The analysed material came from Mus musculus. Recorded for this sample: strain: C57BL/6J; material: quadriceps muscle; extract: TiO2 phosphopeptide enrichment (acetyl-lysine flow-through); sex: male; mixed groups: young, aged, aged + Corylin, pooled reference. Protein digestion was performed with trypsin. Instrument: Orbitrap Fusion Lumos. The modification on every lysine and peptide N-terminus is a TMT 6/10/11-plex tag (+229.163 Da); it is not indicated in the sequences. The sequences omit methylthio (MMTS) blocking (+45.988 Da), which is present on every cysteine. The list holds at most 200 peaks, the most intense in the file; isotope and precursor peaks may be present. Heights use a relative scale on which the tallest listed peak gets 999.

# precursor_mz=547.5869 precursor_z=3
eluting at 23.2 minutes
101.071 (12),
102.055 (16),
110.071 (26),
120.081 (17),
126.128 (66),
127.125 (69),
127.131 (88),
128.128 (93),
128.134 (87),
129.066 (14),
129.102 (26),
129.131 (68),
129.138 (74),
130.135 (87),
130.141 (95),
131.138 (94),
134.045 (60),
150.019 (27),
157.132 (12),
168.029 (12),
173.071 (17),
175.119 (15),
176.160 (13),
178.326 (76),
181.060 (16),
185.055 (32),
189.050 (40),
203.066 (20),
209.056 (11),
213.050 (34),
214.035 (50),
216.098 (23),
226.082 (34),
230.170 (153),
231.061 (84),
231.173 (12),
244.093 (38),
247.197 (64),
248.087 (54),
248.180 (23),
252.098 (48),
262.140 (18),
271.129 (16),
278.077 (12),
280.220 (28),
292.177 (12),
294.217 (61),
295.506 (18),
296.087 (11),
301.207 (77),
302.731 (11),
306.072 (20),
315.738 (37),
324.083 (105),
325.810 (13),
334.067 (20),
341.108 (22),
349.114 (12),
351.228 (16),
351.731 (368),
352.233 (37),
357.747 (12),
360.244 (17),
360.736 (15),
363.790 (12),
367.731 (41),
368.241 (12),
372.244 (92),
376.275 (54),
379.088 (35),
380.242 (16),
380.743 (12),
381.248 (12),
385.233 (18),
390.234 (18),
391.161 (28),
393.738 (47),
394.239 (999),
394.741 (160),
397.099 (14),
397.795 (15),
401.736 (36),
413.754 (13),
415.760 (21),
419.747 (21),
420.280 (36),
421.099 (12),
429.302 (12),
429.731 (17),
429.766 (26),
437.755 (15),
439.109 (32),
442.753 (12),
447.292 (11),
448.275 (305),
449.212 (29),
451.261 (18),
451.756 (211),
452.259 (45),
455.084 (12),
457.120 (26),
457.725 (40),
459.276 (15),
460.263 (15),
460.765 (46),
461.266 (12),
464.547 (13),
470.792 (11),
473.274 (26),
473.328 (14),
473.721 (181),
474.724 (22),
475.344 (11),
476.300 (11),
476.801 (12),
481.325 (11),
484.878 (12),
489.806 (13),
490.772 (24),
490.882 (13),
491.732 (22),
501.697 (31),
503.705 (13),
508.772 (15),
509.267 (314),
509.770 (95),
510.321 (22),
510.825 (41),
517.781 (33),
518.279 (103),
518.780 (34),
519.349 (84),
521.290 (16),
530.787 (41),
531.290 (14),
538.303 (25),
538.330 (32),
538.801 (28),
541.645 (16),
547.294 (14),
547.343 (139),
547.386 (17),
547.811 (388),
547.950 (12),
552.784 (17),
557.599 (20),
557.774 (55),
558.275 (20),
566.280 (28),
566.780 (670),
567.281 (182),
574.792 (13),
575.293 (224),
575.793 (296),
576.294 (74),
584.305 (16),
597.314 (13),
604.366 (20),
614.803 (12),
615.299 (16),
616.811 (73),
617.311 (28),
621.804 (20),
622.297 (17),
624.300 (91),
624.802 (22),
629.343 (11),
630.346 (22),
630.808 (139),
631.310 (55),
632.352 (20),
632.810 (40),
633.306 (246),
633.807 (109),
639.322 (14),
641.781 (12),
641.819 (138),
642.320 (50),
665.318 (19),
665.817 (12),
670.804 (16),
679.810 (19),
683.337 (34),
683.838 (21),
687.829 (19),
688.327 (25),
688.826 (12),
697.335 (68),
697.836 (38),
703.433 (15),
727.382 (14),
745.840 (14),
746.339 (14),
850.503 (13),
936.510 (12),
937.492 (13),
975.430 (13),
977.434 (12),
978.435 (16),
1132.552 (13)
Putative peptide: KDW(diox)DDDQND (90%)
Modified residues: dioxidation on W3 | Chemical formula: C62[13C]8H103N15[15N]2O28 | Theoretical neutral mass: 1639.7368 Da | Precursor neutral mass: 1639.739 Da
Interpreted peaks:
y1 +D: 134.045
y2 +N: 248.087
b1^2+ +K: 294.217
b2^2+ +D: 351.731
b3^2+ +W(diox): 460.765
b4^2+ +D: 518.279
b5^2+ +D: 575.793
b6^2+ +D: 633.306
b7^2+ +Q: 697.335
y2-NH3: 231.061
b3-H2O^2+: 451.756
b6-H2O^2+: 624.300
b7-H2O^2+: 688.327
b8-NH3^2+: 745.840
imm Q: 101.071
tag ion: 230.170
reporter: 126.128
reporter: 127.125
reporter: 127.131
reporter: 128.128
reporter: 128.134
reporter: 129.131
reporter: 129.138
reporter: 130.135
reporter: 130.141
reporter: 131.138
tag ion isotope: 231.173
b2^2+ isotope: 352.233
b3-H2O^2+ isotope: 452.259
b3^2+ isotope: 461.266
b4^2+ isotope: 518.780
b5^2+ isotope: 576.294
b6-H2O^2+ isotope: 624.802
b6^2+ isotope: 633.807
b7-H2O^2+ isotope: 688.826
b7^2+ isotope: 697.836
b8-NH3^2+ isotope: 746.339